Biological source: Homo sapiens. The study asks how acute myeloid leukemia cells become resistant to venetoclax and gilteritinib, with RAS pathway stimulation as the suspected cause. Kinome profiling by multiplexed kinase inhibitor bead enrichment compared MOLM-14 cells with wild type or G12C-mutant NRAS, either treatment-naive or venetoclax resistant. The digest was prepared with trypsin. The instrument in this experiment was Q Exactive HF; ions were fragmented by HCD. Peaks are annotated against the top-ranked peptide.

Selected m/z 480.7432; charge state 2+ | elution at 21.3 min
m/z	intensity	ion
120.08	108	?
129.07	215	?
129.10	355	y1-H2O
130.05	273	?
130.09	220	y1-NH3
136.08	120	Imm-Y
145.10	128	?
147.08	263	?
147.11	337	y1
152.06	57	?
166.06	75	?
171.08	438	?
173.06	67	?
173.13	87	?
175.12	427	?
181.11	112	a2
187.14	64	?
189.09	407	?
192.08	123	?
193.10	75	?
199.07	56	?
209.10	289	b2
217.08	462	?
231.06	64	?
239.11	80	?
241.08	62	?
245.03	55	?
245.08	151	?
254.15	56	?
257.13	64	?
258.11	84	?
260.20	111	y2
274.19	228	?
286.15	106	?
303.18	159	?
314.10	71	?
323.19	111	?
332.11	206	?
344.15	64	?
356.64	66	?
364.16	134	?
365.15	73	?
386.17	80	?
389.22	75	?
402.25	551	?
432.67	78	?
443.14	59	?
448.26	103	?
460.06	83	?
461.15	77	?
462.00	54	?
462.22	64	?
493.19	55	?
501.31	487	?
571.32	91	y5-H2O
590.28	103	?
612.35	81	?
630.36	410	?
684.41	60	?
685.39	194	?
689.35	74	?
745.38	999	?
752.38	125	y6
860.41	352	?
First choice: AHYEAEIK (confidence 0.90)
Modified residues: none | Molecular formula: C43H65N11O14 | Theoretical neutral mass: 959.4712 Da | Precursor mass error: +0.6 ppm | Matched intensity: 16% | Bonds covered: 3 of 7 | Observed mass: 959.472 Da
Likely also present: TDDEVVQR (2+), giving 175.12 y1; 217.08 b2; 303.18 y2; 332.11 b3; 402.25 y3; 461.15 b4; 501.31 y4; 630.36 y5; 745.38 y6; 860.41 y7